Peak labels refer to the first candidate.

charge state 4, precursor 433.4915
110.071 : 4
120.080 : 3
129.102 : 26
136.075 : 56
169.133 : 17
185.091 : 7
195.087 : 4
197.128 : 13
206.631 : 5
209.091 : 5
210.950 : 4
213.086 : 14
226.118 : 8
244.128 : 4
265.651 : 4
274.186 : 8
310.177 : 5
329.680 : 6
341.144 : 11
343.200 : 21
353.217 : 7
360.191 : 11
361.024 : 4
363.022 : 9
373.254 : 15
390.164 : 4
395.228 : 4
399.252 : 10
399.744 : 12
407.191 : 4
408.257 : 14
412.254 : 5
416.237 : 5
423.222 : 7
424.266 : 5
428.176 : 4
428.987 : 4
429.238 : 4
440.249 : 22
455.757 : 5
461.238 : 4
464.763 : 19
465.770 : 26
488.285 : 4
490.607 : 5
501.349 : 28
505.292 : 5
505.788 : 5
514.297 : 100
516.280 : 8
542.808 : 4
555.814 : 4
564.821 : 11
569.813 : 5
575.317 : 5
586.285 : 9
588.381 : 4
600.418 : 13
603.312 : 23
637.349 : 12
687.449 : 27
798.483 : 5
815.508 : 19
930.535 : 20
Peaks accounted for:
m/z 274.186: y2
m/z 373.254: y3
m/z 501.349: y4
m/z 600.418: y5
m/z 687.449: y6
m/z 815.508: y7
m/z 408.257: y7++
m/z 930.535: y8
m/z 465.770: y8++
m/z 514.297: y9++
m/z 343.200: y9+++
m/z 564.821: y10++
m/z 244.128: b2
m/z 440.249: b4
m/z 603.312: b5
m/z 798.483: y7-NH3
m/z 399.252: y7-H2O++
m/z 399.744: y7-NH3++
m/z 505.292: y9-H2O++
m/z 505.788: y9-NH3++
m/z 555.814: y10-H2O++
m/z 637.349: y11-H2O++
m/z 226.118: b2-H2O
m/z 423.222: b4-NH3
m/z 586.285: b5-NH3
m/z 412.254: a4
m/z 575.317: a5
m/z 428.987: p-H2O++++
m/z 429.238: p-NH3++++
m/z 169.133: int. PV-CO
m/z 185.091: int. PD-CO
m/z 197.128: int. PV
m/z 213.086: int. PD
m/z 341.144: int. PDQ
m/z 360.191: int. PVY
m/z 428.176: int. PDQS
m/z 461.238: int. PVYT
m/z 488.285: int. KPVY
m/z 136.075: immonium Y
Rank 1: DKPVYTPDQSVKVRV - 0.98
Mass error: +0.4 ppm; Matched intensity: 79%; From protein: Complement C5 (C5, P01031); Protein positions: 131-145; Measured neutral mass: 1729.937 Da; Order not fixed by the main ion series: D1-K2, P3-V4, R14-V15

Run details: Source species: Homo sapiens. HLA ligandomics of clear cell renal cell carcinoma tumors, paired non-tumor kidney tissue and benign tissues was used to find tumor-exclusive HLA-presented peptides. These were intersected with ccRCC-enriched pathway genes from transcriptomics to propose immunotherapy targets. Sample details: material: tumor tissue; clinical group: clear cell renal cell carcinoma; extract: HLA class II peptides (Tü39 and L243 immunoprecipitation). No digest: the peptides were measured without adding a protease. Spectra were acquired by HCD fragmentation; the instrument was LTQ Orbitrap.